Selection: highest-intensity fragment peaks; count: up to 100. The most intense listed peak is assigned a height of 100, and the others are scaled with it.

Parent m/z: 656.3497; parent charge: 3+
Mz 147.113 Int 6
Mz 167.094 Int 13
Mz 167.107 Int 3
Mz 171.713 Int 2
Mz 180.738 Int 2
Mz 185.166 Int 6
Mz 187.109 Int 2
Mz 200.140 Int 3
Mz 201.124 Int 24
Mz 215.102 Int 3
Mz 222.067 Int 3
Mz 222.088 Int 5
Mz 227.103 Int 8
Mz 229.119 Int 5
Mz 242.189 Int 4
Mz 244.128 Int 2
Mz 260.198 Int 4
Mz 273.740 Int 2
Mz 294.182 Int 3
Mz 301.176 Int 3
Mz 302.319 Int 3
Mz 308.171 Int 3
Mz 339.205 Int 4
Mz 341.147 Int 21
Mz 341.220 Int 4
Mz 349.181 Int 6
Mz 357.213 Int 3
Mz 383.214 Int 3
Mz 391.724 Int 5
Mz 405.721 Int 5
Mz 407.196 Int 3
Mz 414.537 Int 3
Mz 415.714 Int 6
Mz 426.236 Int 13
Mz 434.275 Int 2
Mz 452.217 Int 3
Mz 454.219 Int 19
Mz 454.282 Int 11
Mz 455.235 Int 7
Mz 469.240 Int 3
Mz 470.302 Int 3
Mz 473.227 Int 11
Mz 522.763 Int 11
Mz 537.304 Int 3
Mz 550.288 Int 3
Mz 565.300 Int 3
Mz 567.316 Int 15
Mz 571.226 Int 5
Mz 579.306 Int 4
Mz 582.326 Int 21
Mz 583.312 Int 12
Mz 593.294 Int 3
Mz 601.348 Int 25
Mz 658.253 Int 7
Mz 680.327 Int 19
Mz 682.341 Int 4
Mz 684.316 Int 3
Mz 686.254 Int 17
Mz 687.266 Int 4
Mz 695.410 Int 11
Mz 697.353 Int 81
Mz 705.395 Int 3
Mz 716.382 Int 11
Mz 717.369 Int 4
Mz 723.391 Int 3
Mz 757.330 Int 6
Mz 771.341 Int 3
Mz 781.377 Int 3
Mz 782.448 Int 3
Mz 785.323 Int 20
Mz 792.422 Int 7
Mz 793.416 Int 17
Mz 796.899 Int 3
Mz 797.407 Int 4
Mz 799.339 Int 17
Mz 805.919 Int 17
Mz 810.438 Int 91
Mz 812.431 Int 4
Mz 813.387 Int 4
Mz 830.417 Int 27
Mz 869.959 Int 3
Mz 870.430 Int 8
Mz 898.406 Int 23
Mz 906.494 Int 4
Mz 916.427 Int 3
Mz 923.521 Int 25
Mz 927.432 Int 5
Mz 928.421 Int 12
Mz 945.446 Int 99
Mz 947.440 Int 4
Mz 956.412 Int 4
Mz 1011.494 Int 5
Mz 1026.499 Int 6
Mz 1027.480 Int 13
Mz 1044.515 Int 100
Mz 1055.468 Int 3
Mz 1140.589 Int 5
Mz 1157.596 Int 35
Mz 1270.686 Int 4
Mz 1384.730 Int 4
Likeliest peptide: DLKPENILVDNDFH[Carbamidomethyl]IK
Match confidence: 0.90
Modifications: carbamidomethylation on H14 | Calculated mass: 1966.0160 Da | Precursor error: +5.7 ppm | Intensity explained: 74% | Organism: Homo sapiens | Order not fixed by the main ion series: D1-L2, P4-E5
Interpreted peaks: y1 = 147.113; internal VD-CO = 187.109; a2 = 201.124; internal VD = 215.102; internal PE = 227.103; b2 = 229.119; y2-H2O = 242.189; y2 = 260.198; y4^2+ = 301.176; internal H[Carbamidomethyl]I = 308.171; b3-H2O = 339.205; internal PEN = 341.147; internal NIL = 341.220; b6^2+ = 349.181; b3 = 357.213; b7^2+ = 405.721; y6-NH3^2+ = 407.196; y6^2+ = 415.714; y3 = 454.282; internal KPEN = 469.240; y7^2+ = 473.227; y8^2+ = 522.763; b5-H2O = 565.300; internal PENIL = 567.316; internal NDFH[Carbamidomethyl] = 571.226; y9^2+ = 579.306; b5 = 583.312; y4 = 601.348; b6-NH3 = 680.327; b6 = 697.353; y5 = 716.382; a7 = 782.448; b7-H2O = 792.422; b7-NH3 = 793.416; y13-H2O^2+ = 796.899; y13-NH3^2+ = 797.407; y13^2+ = 805.919; b7 = 810.438; y6-NH3 = 813.387; y6 = 830.417; y14^2+ = 869.959; b8-NH3 = 906.494; b8 = 923.521; y7-H2O = 927.432; y7-NH3 = 928.421; y7 = 945.446; y8-H2O = 1026.499; y8-NH3 = 1027.480; y8 = 1044.515; y9-NH3 = 1140.589; y9 = 1157.596; y10 = 1270.686; y11 = 1384.730

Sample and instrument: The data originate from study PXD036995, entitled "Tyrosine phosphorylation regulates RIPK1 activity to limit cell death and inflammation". Sample: Homo sapiens. Sample conditions: strain: HEK293T; material: cells; genotype: overexpression of Flag-tagged human RIPK1; treatment: anti-Flag pull-down of Flag-RIPK1; extract: anti-Flag immunoprecipitate, in-gel tryptic digest. The proteins were cleaved with trypsin. These are HCD spectra acquired on Orbitrap Fusion.